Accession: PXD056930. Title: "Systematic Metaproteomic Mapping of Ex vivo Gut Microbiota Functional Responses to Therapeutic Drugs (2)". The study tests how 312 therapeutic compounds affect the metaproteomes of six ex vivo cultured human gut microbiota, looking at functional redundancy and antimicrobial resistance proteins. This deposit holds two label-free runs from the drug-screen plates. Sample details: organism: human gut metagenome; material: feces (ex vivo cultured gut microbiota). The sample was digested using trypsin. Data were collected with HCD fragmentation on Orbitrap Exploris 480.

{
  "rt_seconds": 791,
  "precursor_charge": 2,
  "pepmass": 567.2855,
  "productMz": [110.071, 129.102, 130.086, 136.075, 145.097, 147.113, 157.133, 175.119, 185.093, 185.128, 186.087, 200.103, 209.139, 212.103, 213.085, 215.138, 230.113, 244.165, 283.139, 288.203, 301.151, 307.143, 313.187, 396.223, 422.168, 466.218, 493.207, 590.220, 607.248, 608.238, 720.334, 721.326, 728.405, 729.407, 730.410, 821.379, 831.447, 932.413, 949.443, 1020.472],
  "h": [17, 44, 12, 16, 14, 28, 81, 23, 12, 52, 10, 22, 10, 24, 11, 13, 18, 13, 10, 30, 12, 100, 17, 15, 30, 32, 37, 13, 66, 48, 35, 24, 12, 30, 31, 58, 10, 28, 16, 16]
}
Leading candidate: LAQTINADC(cam)K (very high, 99%)
Elemental formula: C46H80N14O17S
Error: +1.6 ppm
Matched intensity: 72%
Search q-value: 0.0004
Assigned peaks: {"y1": 147.113, "y2": 307.143, "y3": 422.168, "y4": 493.207, "y5": 607.248, "y6": 720.334, "y7": 821.379, "y8": 949.443, "y9": 1020.472, "b2": 185.128, "b3": 313.187, "y1-H2O": 129.102, "y1-NH3": 130.086, "y5-NH3": 590.220, "y8-NH3": 932.413, "y8-H2O++": 466.218, "b4-H2O": 396.223, "a2": 157.133, "NA internal": 186.087, "AQ internal": 200.103, "QT-H2O internal": 212.103, "TI internal": 215.138, "QT internal": 230.113, "AQT-H2O internal": 283.139, "AQT internal": 301.151}